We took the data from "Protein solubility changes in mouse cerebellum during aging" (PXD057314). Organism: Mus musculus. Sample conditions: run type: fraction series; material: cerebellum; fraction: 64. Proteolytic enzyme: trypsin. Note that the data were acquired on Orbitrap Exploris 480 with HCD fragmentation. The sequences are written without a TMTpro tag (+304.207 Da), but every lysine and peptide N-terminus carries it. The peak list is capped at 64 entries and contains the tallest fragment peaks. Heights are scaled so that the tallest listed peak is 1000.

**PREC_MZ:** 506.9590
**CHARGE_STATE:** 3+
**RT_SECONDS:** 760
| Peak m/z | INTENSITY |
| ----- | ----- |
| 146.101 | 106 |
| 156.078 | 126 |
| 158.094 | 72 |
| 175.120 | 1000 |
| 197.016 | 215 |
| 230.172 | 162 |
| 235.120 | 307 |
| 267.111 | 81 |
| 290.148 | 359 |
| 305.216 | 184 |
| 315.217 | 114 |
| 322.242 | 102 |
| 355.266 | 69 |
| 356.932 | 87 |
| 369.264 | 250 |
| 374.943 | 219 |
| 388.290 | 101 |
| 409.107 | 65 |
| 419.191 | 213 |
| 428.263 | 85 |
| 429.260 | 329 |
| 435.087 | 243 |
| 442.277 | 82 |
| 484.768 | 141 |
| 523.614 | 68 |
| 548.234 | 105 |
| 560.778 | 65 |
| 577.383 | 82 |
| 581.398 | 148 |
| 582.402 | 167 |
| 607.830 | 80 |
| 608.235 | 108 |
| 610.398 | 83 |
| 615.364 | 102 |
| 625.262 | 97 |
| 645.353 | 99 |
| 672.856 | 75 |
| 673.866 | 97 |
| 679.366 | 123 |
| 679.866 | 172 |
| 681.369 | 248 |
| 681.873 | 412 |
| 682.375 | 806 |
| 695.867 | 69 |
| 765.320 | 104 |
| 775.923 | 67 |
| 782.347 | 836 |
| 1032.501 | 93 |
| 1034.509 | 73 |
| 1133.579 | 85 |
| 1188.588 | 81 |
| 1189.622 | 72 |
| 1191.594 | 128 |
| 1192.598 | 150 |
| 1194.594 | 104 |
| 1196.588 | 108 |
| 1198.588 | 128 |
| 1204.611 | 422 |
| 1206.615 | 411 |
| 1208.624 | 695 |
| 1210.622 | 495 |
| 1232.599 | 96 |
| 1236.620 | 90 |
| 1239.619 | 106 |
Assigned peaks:
- y1 +R, 175.120
- y2 +D, 290.148
- y3 +E, 419.191
- y4 +E, 548.234
- y6 +PH, 782.347
- b1(2+) +K, 369.264
- b5(2+), 615.364
- y1-NH3, 158.094
- y6-NH3, 765.320
- int(PHEED), 608.235
- whole tag, 305.216
Likeliest peptide: KPHEEDR
Estimated confidence: 95%
Mods: only the fixed ones
Molecular formula: C53[13C]14H109N15[15N]4O20
Precursor error: +6.9 ppm
Protein match: Intersectin-1 (Itsn1, Q9Z0R4)
Order not shown by the fragments: P2-H3